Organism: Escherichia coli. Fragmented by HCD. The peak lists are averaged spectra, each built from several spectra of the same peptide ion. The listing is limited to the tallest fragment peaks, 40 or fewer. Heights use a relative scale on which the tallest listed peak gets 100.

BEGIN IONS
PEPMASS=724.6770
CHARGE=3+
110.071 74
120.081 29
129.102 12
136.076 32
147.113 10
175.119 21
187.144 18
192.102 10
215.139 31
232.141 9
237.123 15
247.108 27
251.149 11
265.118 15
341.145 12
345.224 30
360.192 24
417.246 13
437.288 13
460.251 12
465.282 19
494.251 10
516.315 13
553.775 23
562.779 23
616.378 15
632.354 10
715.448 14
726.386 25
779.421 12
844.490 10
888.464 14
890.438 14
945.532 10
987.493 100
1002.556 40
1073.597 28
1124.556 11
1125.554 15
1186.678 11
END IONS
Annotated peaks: y1 +K (147.113) | y4 +AQA (417.246) | y5 +V (516.315) | y1-H2O (129.102) | imm. Y (136.076)
Top candidate: E[Glu->pyro-Glu]TPYEPM[Oxidation]PENVEEIVAQAK
Posterior probability: 60%
Alternative assignments: another sequence or form (confidence 40%)